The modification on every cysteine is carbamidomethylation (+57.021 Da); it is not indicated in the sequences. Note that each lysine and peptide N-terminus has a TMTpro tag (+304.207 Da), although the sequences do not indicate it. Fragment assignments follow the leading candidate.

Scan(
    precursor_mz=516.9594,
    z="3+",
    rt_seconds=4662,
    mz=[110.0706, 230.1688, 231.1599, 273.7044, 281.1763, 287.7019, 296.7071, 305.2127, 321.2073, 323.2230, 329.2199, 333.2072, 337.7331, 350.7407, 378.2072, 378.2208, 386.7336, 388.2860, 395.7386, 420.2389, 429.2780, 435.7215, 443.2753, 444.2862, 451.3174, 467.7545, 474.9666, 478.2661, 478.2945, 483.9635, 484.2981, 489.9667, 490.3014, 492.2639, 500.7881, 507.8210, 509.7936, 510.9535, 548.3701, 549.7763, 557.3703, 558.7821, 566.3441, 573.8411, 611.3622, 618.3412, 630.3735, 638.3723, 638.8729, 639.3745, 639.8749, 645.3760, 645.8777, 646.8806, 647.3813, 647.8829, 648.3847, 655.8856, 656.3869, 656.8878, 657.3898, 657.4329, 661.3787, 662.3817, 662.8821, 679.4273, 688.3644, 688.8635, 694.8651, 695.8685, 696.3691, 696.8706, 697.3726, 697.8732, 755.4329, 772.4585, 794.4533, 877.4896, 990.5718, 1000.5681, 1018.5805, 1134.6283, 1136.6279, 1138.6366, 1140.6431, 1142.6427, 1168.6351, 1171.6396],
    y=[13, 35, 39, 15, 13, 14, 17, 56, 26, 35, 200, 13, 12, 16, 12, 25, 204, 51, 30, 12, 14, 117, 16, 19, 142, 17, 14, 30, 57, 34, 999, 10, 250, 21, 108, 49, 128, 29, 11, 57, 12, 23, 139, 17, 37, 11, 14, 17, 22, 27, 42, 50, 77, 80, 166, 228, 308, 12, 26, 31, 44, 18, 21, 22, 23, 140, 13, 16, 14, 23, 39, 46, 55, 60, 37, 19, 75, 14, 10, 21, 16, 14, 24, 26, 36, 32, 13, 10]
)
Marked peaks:
- y1 +K, 451.3174
- y2 +D, 566.3441
- y3 +L, 679.4273
- y4 +D, 794.4533
- b1^2+ +R, 231.1599
- b2^2+ +L, 287.7019
- b3^2+ +T[Phospho], 378.2072
- b4^2+ +D, 435.7215
- b5^2+ +L, 492.2639
- b6^2+ +D, 549.7763
- y5-98, 877.4896
- y6-98, 990.5718
- b2-17, 557.3703
- b3-98, 657.4329
- b3-98^2+, 329.2199
- b4-98, 772.4585
- b4-98^2+, 386.7336
- b5-98^2+, 443.2753
- b6-98, 1000.5681
- b6-98^2+, 500.7881
- precursor-98^3+, 484.2981
- precursor-18^3+, 510.9535
- whole tag, 305.2127
ID: RLT[Phospho]DLDK, 99%
Molecular formula: C52[13C]14H116N13[15N]4O22P
Theoretical neutral mass: 1547.8570 Da
Backbone bonds with an ion: 6 of 6
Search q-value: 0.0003
Measured neutral mass: 1547.856 Da
Residues the ladder does not order: none

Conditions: Recorded for this sample: fraction: 1. Digestion of the proteins employed trypsin. For these spectra the fragmentation method was HCD.